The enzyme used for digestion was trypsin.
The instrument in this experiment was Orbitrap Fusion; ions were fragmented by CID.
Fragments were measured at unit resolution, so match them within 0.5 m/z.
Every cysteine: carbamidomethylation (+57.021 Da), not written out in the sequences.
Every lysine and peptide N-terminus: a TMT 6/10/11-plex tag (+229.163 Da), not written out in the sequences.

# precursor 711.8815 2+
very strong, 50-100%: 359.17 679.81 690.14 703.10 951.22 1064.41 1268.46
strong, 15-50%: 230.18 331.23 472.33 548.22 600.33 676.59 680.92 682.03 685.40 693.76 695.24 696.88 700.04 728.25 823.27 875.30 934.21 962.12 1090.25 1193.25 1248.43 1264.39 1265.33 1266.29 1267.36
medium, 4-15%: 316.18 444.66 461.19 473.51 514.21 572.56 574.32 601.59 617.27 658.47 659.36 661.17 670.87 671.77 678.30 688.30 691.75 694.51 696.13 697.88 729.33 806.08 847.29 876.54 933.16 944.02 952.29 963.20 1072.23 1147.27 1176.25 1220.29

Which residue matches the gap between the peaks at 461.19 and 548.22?
Spacing 87.03 -> serine (S), residue mass 87.03.

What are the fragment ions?
461.19 (y4), 548.22 (y5), 695.24 (y6), 823.27 (y7), 951.22 (y8), 1064.41 (y9), 359.17 (b1), 472.33 (b2), 600.33 (b3), 728.25 (b4), 875.30 (b5), 1090.25 (b7), 1147.27 (b8), 1248.43 (b9), 316.18 (y3-NH3), 806.08 (y7-NH3), 933.16 (y8-H2O), 331.23 (a1), 703.10 (parent-H2O++), 473.51 (b2 isotope), 696.13 (y6 isotope), 729.33 (b4 isotope), 952.29 (y8 isotope)

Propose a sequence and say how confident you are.
EIQQFSQGTR
ID confidence: confident
Next best: none close

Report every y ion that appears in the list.
y4, y5, y6, y7, y8 and y9.

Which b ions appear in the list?
b1, b2, b3, b4, b5, b7, b8 and b9.

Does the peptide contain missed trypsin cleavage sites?
No.